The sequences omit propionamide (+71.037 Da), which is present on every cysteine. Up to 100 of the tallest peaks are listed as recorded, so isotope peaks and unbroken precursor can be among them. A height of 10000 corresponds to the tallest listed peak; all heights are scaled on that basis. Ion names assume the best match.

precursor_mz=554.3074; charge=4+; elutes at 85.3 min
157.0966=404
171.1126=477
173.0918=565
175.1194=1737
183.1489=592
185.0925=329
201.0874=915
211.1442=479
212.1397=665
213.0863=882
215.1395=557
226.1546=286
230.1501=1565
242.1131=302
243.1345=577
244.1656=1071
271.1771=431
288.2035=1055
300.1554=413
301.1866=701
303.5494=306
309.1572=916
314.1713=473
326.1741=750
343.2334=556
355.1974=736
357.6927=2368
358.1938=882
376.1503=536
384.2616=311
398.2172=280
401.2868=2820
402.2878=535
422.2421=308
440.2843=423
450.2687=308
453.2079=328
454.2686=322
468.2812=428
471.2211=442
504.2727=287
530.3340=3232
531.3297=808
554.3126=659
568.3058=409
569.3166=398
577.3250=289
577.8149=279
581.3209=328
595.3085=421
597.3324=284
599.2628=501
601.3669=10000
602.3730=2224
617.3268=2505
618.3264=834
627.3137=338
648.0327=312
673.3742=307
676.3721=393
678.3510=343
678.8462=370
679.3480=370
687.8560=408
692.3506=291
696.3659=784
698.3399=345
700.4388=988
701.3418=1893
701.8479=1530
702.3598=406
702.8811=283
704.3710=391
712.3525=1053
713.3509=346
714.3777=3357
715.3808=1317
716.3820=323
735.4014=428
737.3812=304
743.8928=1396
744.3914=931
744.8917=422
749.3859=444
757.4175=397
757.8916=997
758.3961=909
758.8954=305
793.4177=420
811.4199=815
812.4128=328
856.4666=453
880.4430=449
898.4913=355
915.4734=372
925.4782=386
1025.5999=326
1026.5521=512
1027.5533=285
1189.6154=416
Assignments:
ion	m/z
y1 +R	175.1194
y2 +L	288.2035
y3 +L	401.2868
y4 +E	530.3340
y5 +A	601.3669
y5^2+	301.1866
y6 +V	700.4388
y9 +PDL	1025.5999
b2 +LP	211.1442
b4 +SG	355.1974
b5 +L	468.2812
b7 +ED	712.3525
b8 +V	811.4199
b10 +SK	1026.5521
b11 +Y	1189.6154
b11^2+	595.3085
b13^2+ +PD	701.3418
b14^2+ +L	757.8916
y2-NH3	271.1771
y3-NH3	384.2616
b5-H2O	450.2687
b8-H2O	793.4177
b9-H2O	880.4430
b13-H2O^2+	692.3506
b14-NH3^2+	749.3859
a2	183.1489
a5	440.2843
internal PS-CO	157.0966
internal GL	171.1126
internal AE-CO	173.0918
internal PS	185.0925
internal AE	201.0874
internal PD	213.0863
internal LE-CO	215.1395
internal PSG	242.1131
internal LE	243.1345
internal GLE	300.1554
internal AEL	314.1713
internal PDL	326.1741
internal YPD	376.1503
y3 M+1	402.2878
y5 M+1	602.3730
b13^2+ M+1	701.8479
b7 M+1	713.3509
b14^2+ M+1	758.3961
b14^2+ M+2	758.8954
b10 M+1	1027.5533
Assignment: LPSGLEDVSKYPDLVAELLR (0.99)
PTMs: none; Error: +2.8 ppm; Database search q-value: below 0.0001; From protein: Dipeptidase 1 (DPEP1, Q3SZM7); Location: 311-330; Taxon: Bos taurus; Precursor neutral mass: 2213.200 Da

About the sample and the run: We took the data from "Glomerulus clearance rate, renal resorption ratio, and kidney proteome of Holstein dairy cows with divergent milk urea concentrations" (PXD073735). Species of origin: Bos taurus. Digestion was done with trypsin. Instrument for these spectra: Q Exactive HF.